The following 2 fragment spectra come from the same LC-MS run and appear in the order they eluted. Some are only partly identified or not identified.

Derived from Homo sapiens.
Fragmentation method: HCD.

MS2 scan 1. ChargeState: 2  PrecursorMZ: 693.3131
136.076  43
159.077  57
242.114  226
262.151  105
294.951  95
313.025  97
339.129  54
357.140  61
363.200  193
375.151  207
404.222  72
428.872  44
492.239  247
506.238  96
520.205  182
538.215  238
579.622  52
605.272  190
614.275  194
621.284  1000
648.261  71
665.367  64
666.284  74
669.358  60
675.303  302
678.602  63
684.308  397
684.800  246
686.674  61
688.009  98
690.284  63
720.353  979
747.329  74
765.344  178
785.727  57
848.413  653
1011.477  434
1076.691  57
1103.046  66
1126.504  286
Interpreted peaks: y2 +SR at 262.151 | y3 +T at 363.200 | y4 +E at 492.239 | y5 +E at 621.284 | y6 +V at 720.353 | y7 +Q at 848.413 | y8 +Y at 1011.477 | y8++ at 506.238 | y9 +D at 1126.504 | y10++ +T at 614.275 | b2 +GT at 159.077 | b4 +TD at 375.151 | b5 +Y at 538.215 | b7 +QV at 765.344 | y10-H2O++ at 605.272 | b3-H2O at 242.114 | b4-H2O at 357.140 | b5-H2O at 520.205 | b6-H2O at 648.261 | b7-H2O at 747.329 | prec-H2O++ at 684.308 | prec-NH3++ at 684.800 | imm Y at 136.076
Candidates, best first:
1. GTTDYQVEETSR | 0.99
Calculated monoisotopic mass: 1384.6107 Da; Bonds covered: 9 of 11; Measured neutral mass: 1384.612 Da

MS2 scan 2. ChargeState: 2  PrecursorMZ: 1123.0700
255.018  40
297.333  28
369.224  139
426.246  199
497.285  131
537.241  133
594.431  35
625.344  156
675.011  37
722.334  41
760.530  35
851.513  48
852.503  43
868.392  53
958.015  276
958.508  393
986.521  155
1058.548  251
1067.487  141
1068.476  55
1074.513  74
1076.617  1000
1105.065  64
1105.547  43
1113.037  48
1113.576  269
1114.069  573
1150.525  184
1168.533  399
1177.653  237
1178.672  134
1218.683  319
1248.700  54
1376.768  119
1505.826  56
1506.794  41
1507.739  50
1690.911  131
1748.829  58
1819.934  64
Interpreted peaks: y3 +PPR at 369.224 | y4 +G at 426.246 | y5 +A at 497.285 | y6 +Q at 625.344 | y8 +LL at 851.513 | y11 +PGA at 1076.617 | y12 +T at 1177.653 | y13 +A at 1248.700 | y14 +Q at 1376.768 | y15 +Q(+0.98) at 1505.826 | y17 +GQ at 1690.911 | y20++ +PGA at 958.508 | b13 at 1068.476 | b18 at 1507.739 | b20 +LQ at 1748.829 | b8-H2O at 537.241 | b10-H2O at 722.334 | prec-H2O++ at 1114.069
Candidates, best first:
1. GAGSGPGAGQQ(+0.98)QATPGALLQAGPPR | 0.65
2. GAGSGPGAGQQQ(+0.98)ATPGALLQAGPPR | 0.15
3. GAGSGPGAGQQQATPGALLQAGPPR at M+1 | 0.15
Measured neutral mass: 2244.125 Da